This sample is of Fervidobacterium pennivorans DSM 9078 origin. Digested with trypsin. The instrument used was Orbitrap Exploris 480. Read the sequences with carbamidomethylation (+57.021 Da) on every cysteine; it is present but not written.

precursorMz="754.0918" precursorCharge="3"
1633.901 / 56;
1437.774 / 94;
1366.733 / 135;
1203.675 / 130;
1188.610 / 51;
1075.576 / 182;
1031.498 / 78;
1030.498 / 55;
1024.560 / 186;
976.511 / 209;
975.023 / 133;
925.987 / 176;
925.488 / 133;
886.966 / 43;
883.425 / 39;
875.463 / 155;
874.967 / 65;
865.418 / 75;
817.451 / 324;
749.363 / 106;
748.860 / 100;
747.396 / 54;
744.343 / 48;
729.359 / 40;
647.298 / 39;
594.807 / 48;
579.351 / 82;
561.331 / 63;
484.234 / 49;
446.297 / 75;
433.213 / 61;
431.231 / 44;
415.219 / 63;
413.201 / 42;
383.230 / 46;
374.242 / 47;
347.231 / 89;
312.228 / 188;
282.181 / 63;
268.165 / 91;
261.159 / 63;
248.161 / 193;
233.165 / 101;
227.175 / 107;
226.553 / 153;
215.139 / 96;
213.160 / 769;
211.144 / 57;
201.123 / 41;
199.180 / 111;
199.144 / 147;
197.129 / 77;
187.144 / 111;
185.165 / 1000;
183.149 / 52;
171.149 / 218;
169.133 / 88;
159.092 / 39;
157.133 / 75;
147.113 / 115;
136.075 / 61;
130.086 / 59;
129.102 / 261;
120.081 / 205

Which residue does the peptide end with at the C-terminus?
K, lysine.

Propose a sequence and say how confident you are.
VIVVTDPVAYKVTGAWDVVTK, 99%

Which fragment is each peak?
[(147.113, "y1"), (248.161, "y2"), (347.231, "y3"), (446.297, "y4"), (747.396, "y6"), (875.463, "y8"), (976.511, "y9"), (1075.576, "y10"), (1203.675, "y11"), (1366.733, "y12"), (1437.774, "y13"), (1633.901, "y15"), (817.451, "y15++"), (874.967, "y16++"), (925.488, "y17++"), (975.023, "y18++"), (1024.560, "y19++"), (213.160, "b2"), (312.228, "b3"), (129.102, "y1-H2O"), (130.086, "y1-NH3"), (215.139, "y4-NH3++"), (185.165, "a2"), (169.133, "int. PV-CO"), (171.149, "int. VV-CO"), (197.129, "int. PV"), (199.144, "int. VV"), (201.123, "int. VT"), (268.165, "int. PVA"), (413.201, "int. VTDP"), (415.219, "int. VVTD"), (431.231, "int. PVAY"), (136.075, "imm(Y)"), (159.092, "imm(W)"), (925.987, "y17++ isotope")]

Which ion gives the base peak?
m/z 185.165 corresponds to a2, i.e. the first 2 residues (VI), charge 1+, minus CO.

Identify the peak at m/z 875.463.
m/z 875.463 is due to y8, that is, the last 8 residues (GAWDVVTK), charge 1+.

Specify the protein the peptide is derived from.
Alcohol dehydrogenase, class IV (Ferpe_1767, H9UE77), residues 45 to 65.

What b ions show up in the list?
b2 and b3.